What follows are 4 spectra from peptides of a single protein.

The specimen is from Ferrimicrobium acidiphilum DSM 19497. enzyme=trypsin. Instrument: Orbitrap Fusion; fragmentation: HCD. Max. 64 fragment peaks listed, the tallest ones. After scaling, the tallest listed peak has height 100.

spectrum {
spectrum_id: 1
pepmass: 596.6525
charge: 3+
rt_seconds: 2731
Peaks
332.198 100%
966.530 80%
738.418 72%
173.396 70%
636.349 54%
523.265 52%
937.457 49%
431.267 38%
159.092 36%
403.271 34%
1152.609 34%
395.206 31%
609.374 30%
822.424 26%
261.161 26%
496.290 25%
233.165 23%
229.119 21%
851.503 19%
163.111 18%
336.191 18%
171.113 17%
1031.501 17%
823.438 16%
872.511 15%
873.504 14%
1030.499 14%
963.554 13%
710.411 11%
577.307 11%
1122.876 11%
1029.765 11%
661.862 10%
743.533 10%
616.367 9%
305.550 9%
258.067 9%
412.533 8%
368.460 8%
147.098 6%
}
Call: RLPELELDWLQGYR
Match confidence: 0.99
What each peak is:
m/z 966.530: b8
m/z 738.418: b6
m/z 636.349: y5
m/z 523.265: y4
m/z 937.457: y7
m/z 159.092: imm(W)
m/z 1152.609: b9
m/z 395.206: y3
m/z 609.374: b5
m/z 822.424: y6
m/z 496.290: b4
m/z 229.119: internal-LD
m/z 851.503: b7

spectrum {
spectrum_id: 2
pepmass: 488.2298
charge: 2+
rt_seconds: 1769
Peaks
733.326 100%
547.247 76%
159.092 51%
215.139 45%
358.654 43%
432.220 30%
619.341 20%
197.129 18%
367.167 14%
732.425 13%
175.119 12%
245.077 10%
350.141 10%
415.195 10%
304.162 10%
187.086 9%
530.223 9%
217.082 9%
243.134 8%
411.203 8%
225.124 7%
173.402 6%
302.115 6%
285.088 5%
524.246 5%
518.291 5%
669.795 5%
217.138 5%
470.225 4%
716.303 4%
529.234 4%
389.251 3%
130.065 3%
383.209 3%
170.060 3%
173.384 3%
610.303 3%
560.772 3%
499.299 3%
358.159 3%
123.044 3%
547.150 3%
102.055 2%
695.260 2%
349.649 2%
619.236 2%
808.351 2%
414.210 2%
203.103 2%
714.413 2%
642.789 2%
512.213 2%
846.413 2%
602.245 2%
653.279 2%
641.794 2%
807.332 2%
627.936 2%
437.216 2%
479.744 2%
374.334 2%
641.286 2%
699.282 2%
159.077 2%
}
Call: ELWDQER
Match confidence: 0.99
What each peak is:
m/z 733.326: y5
m/z 547.247: y4
m/z 159.092: imm(W)
m/z 215.139: a2
m/z 358.654: y5-NH3++
m/z 432.220: y3
m/z 367.167: y5++
m/z 175.119: y1
m/z 415.195: y3-NH3
m/z 304.162: y2
m/z 530.223: y4-NH3
m/z 243.134: b2
m/z 411.203: b3-H2O
m/z 225.124: b2-H2O
m/z 302.115: internal-WD
m/z 716.303: y5-NH3
m/z 529.234: y4-H2O
m/z 358.159: y5-H2O++
m/z 102.055: a1
m/z 414.210: y3-H2O
m/z 846.413: y6

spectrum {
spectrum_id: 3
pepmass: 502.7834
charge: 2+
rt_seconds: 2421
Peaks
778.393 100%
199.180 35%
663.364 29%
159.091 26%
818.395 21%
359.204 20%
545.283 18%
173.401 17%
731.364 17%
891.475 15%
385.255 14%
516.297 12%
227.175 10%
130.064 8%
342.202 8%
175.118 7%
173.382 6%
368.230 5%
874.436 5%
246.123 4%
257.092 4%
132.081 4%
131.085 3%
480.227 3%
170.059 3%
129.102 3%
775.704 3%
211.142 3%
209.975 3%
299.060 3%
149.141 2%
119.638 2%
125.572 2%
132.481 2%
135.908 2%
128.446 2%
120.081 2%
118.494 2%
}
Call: LLDFMPIR
Match confidence: 0.99
What each peak is:
m/z 778.393: y6
m/z 199.180: a2
m/z 663.364: y5
m/z 891.475: y7
m/z 385.255: y3
m/z 516.297: y4
m/z 227.175: b2
m/z 342.202: b3
m/z 175.118: y1
m/z 368.230: y3-NH3
m/z 120.081: imm(F)
Another precursor seems to contribute: WSWWPSR (2+), giving y3 359.204, y4 545.283, y5 731.364, y6 818.395

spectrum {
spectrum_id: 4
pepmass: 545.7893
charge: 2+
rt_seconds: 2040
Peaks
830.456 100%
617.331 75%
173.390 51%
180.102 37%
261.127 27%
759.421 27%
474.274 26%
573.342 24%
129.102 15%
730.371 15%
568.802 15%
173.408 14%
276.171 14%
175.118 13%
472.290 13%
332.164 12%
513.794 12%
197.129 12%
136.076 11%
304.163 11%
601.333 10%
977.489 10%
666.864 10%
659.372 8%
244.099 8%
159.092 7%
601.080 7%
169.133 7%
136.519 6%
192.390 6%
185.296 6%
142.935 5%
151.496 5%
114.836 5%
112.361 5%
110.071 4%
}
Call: IM[Oxidation]AWVAIDR
Match confidence: 0.99
What each peak is:
m/z 830.456: y7
m/z 261.127: b2
m/z 759.421: y6
m/z 474.274: y4
m/z 573.342: y5
m/z 175.118: y1
m/z 332.164: b3
m/z 513.794: prec-CH4SO++
m/z 197.129: b2-CH4SO
m/z 304.163: a3
m/z 977.489: y8
m/z 159.092: imm(W)

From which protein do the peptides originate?
Trehalase (FEAC_05640, A0A0D8FX71).

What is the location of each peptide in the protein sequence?
LLDFMPIR (87-94), RLPELELDWLQGYR (312-325), IMAWVAIDR (403-411), ELWDQER (426-432).

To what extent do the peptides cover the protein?
38/595 residues (6%).